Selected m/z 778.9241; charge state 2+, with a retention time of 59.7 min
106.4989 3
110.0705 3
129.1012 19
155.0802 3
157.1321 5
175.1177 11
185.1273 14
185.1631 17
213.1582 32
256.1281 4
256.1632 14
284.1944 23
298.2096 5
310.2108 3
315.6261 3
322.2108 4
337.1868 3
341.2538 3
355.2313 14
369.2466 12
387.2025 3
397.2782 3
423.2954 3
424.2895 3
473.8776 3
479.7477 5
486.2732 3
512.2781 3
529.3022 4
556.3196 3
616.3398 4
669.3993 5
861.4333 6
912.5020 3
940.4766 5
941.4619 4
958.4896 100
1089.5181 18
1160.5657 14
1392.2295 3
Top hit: VLALAMPGSTSPSAVR - confident
Monoisotopic mass: 1555.8392 Da; From protein: Helicase protein (SCO2952, Q9L1U3); Residues: 605-620; Organism: Streptomyces coelicolor
Ions assigned:
106.4989 3 unassigned
110.0705 3 unassigned
129.1012 19 unassigned
155.0802 3 PG internal
157.1321 5 LA-CO internal
175.1177 11 y1
185.1273 14 LA internal
185.1631 17 a2
213.1582 32 b2
256.1281 4 PSA internal
256.1632 14 ALA internal
284.1944 23 b3
298.2096 5 LAL internal
310.2108 3 unassigned
315.6261 3 unassigned
322.2108 4 unassigned
337.1868 3 unassigned
341.2538 3 unassigned
355.2313 14 unassigned
369.2466 12 LALA internal
387.2025 3 ALAM internal
397.2782 3 b4
423.2954 3 unassigned
424.2895 3 unassigned
473.8776 3 unassigned
479.7477 5 y10++
486.2732 3 unassigned
512.2781 3 y5-NH3
529.3022 4 y5
556.3196 3 unassigned
616.3398 4 y6
669.3993 5 unassigned
861.4333 6 y9
912.5020 3 unassigned
940.4766 5 y10-H2O
941.4619 4 y10-NH3
958.4896 100 y10
1089.5181 18 y11
1160.5657 14 y12
1392.2295 3 unassigned

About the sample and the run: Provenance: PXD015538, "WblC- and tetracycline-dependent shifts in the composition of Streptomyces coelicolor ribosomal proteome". Sample source (organism): Streptomyces coelicolor A3(2). Experimental condition: strain: A3(2); material: 70S ribosome fraction; genotype: wild type; treatment: untreated. Digestion of the proteins employed trypsin. Acquisition: HCD on Q Exactive.